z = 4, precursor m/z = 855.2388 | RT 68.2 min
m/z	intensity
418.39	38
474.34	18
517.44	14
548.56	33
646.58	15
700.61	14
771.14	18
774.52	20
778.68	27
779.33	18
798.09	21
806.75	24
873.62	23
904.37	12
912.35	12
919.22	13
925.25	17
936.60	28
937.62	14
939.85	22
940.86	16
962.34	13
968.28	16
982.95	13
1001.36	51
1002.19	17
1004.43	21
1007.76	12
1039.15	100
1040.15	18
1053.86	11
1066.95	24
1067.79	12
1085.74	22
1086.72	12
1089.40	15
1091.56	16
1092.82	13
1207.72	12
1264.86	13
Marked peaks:
m/z 418.39: b1
m/z 474.34: y4
m/z 517.44: b2
m/z 548.56: y10++
m/z 646.58: b3
m/z 700.61: y6
m/z 771.14: b11++
m/z 774.52: b4
m/z 778.68: y22+++
m/z 798.09: y15++
m/z 806.75: b12++
m/z 873.62: b5
m/z 925.25: y26+++
m/z 936.60: y8-NH3
m/z 937.62: y8-NH3 isotope
m/z 939.85: y18++
m/z 968.28: y27+++
m/z 1001.36: y28+++
m/z 1004.43: y19++
m/z 1039.15: b17-H2O++
m/z 1053.86: y20++
m/z 1085.74: b7
m/z 1086.72: b7 isotope
m/z 1207.72: y11-NH3
Match: (+304.21)-LVEQVPDRAVEAVLTGLVEAAPRPEVLSR (99%)
Molecular formula: C144[13C]7H257N42[15N]O46 | Error: -1.1 ppm | Intensity explained: 71% | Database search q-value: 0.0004 | From protein: Telomere length regulation protein TEL2 homolog (Telo2, D3ZQ30) | Protein positions: 261-289 | Measured neutral mass: 3416.926 Da | Stretches of unproven order: P6-D7, R8-A9, V13-L14, T15-E19, A20-R23, P24-E25, V26-R29

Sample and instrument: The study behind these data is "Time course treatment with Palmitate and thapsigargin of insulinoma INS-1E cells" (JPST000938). Origin (species): Rattus rattus. Sample conditions: material: INS-1E insulinoma cells; strain: INS-1E. enzyme=trypsin. MS instrument: LTQ Orbitrap Velos | fragmentation: CID. Fragment m/z values are accurate only to about 0.5.